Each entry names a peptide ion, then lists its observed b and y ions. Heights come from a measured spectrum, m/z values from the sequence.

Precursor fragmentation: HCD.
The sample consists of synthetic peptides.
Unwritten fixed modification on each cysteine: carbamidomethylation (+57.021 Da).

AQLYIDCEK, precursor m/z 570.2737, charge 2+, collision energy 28
[147.113,2] y1
[200.103,97] b2
[276.155,2] y2
[313.187,22] b3
[414.184,2] y6++
[436.186,12] y3
[470.726,2] y7++
[476.250,3] b4
[534.755,1] y8++
[551.213,25] y4
[589.334,1] b5
[664.297,37] y5
[827.360,72] y6
[940.444,100] y7
[1068.503,1] y8

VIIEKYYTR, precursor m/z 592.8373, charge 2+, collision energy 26
[175.119,4] y1
[213.160,45] b2
[276.167,3] y2
[326.244,10] b3
[365.698,4] y5++
[430.219,6] y6++
[439.230,9] y3
[455.286,8] b4
[486.761,100] y7++
[543.303,32] y8++
[583.381,3] b5
[602.293,35] y4
[730.388,30] y5
[746.445,4] b6
[859.431,45] y6
[909.508,1] b7
[972.515,68] y7
[1010.556,1] b8
[1085.599,2] y8

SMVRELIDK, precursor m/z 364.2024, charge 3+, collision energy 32
[147.113,100] y1
[219.080,15] b2
[262.140,96] y2
[375.224,16] y3
[387.229,15] y6++
[436.764,80] y7++
[474.249,5] b4
[488.308,3] y4
[502.284,19] y8++
[603.292,12] b5
[617.350,4] y5
[716.376,7] b6
[773.452,4] y6
[872.520,2] y7